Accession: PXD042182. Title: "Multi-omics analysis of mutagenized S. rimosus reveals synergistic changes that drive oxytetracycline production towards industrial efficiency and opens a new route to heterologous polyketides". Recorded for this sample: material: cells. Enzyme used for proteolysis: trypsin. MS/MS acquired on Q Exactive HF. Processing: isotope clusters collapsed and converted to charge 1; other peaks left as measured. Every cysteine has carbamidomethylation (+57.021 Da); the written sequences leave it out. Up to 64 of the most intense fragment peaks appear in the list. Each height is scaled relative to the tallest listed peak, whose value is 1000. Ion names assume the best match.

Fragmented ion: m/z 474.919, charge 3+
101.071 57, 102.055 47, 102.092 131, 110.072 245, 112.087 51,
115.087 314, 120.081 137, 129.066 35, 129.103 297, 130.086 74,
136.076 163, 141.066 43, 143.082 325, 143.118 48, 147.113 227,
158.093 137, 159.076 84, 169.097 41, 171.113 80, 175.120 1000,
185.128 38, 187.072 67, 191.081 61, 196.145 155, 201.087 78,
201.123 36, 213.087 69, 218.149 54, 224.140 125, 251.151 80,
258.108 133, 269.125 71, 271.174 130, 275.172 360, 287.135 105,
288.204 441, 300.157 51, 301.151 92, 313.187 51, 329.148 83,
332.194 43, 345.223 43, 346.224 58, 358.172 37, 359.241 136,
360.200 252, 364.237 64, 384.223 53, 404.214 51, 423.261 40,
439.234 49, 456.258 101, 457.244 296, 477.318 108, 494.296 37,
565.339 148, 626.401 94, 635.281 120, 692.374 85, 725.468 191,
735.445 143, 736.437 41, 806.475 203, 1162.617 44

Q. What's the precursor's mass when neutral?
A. That works out to 1421.735 Da: (m/z − 1.00728) × 3.

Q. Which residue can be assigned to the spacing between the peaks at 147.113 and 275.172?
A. The match is glutamine (Q): gap 128.059, residue mass 128.059.

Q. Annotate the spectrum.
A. y1 +K at 147.113, y2 +Q at 275.172, y3 +G at 332.194, y6 +GMD at 635.281, b2 +HL at 251.151, b3 +I at 364.237, b4 +I at 477.318, y1-H2O at 129.103, y1-NH3 at 130.086, b3-H2O at 346.224, Q immonium at 101.071, H immonium at 110.072

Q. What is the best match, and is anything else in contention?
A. HLIIPDVGMDGQK, firm

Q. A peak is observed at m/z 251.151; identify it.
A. The ion at m/z 251.151 is b2, corresponding to the first 2 residues (HL), charge 1+.

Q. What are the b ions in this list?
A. b2, b3 and b4.

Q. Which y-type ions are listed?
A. y1, y2, y3 and y6.